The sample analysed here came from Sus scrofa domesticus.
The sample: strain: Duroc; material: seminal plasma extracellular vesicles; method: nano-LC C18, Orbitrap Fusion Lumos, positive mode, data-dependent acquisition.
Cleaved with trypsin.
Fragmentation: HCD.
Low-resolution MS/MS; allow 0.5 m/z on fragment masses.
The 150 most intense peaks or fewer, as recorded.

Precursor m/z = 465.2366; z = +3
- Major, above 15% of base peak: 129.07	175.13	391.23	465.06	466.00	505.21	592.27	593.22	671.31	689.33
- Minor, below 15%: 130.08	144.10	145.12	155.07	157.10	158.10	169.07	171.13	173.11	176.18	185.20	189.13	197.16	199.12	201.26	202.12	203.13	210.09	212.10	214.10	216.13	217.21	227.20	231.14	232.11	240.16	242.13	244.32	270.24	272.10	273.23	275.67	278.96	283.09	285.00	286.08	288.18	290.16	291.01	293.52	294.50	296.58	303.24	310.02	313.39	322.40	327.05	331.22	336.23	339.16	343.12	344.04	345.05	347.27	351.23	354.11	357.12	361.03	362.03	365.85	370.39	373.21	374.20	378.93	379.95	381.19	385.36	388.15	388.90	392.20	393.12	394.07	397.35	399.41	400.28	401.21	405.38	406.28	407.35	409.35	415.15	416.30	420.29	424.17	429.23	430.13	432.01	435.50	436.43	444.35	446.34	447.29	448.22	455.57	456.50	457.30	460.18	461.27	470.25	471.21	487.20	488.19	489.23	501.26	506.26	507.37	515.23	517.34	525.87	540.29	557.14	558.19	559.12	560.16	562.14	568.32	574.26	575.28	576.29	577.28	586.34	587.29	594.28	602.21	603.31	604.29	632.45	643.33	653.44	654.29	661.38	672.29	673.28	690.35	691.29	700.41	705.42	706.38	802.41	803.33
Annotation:
y1 +R 175.13
y2 +D 290.16
y3 +T 391.23
y4 +N 505.21
y5 +S 592.27
b2 +IK 242.13
b7 689.33
b8 +I 802.41
y4-NH3 488.19
y5-NH3 575.28
b7-H2O 671.31
y3 M+1 392.20
y4 M+1 506.26
y5 M+1 593.22
b7 M+1 690.35
Possible sequences: {"IKDTSGSISNTDR": 0.99}
Theoretical neutral mass: 1392.6845 Da | Precursor error: +2.5 ppm | Share of listed intensity explained: 37% | Backbone bonds with an ion: 7 of 12 | Termini: one end was not made by the enzyme | Residues whose order the peaks leave open: I1-K2, D3-S7